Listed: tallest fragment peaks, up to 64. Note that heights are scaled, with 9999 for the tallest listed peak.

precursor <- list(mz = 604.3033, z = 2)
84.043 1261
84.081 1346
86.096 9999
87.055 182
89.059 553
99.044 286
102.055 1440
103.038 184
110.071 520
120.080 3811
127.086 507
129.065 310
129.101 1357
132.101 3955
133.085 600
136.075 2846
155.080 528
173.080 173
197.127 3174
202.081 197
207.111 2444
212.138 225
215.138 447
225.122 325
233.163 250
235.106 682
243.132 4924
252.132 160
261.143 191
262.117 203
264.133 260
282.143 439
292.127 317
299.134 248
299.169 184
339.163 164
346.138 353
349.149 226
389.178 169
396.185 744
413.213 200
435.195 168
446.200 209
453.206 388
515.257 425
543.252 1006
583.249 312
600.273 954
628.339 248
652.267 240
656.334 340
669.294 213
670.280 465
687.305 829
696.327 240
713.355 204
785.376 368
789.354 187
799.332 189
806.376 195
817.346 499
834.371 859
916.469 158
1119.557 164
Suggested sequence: AYGPPSNFLEI
Conf.: 99%
Monoisotopic mass: 1206.5921 Da | Share of listed intensity explained: 74% | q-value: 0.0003 | Measured neutral mass: 1206.592 Da
Fragment annotation: [(86.096, "immonium L/I"), (243.132, "y(2)-H2O"), (132.101, "y(1)"), (120.080, "immonium F"), (136.075, "immonium Y"), (207.111, "a(2)"), (102.055, "immonium E"), (84.043, "immonium E-H2O"), (543.252, "internal PPSNF"), (834.371, "b(8)"), (687.305, "b(7)"), (396.185, "internal PPSN"), (235.106, "b(2)"), (155.080, "internal GP"), (127.086, "internal GP-CO"), (817.346, "b(8)-NH3"), (670.280, "b(7)-NH3"), (282.143, "internal PPS"), (656.334, "internal PPSNFL"), (292.127, "b(3)"), (264.133, "a(3)"), (299.134, "internal PSN"), (349.149, "internal SNF"), (669.294, "b(7)-H2O"), (446.200, "internal PSNF"), (262.117, "internal NF"), (202.081, "internal SN"), (806.376, "a(8)"), (261.143, "y(2)"), (87.055, "immonium N"), (389.178, "b(4)"), (339.163, "internal GPPS"), (252.132, "internal GPP"), (916.469, "y(8)")]

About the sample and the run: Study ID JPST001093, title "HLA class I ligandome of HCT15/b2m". Origin (species): Homo sapiens. These peptides were analyzed without prior protease digestion. Run on Q Exactive.